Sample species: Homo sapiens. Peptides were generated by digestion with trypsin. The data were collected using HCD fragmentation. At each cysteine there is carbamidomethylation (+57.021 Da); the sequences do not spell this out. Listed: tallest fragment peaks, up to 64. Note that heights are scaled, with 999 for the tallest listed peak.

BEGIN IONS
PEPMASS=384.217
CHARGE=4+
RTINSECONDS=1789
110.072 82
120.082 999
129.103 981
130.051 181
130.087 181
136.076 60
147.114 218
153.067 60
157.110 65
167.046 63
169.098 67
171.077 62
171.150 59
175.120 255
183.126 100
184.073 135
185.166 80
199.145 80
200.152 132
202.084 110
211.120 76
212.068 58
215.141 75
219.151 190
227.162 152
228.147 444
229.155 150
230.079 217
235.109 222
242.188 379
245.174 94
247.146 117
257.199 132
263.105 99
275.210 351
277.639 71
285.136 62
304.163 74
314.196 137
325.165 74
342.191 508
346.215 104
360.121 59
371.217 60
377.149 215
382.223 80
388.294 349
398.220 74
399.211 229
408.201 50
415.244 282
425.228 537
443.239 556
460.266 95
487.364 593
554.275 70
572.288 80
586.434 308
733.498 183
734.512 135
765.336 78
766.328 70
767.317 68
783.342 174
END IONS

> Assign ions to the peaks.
{"120.08": "Imm-F", "129.10": "y1-H2O+", "130.09": "y1-NH3+", "147.11": "y1+", "245.17": "y6+++", "257.20": "y2-H2O+", "275.21": "y2+", "277.64": "b5-H2O++", "346.22": "internal-FVV", "377.15": "internal-NDF", "388.29": "y3+", "415.24": "a4+", "425.23": "b4-H2O+", "443.24": "b4+", "487.36": "y4+", "554.28": "b5-H2O+", "572.29": "b5+", "586.43": "y5+", "733.50": "y6+", "783.34": "b7-H2O+"}

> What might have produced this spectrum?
{"(+43.01)-RTAAENDFVVLKK": "99%"}

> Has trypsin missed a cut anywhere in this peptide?
2; cleavage was missed after R1 and K12.

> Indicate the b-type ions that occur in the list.
b4 and b5.

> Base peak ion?
Ion: Imm-F. m/z: 120.082. Corresponds to the immonium ion of phenylalanine.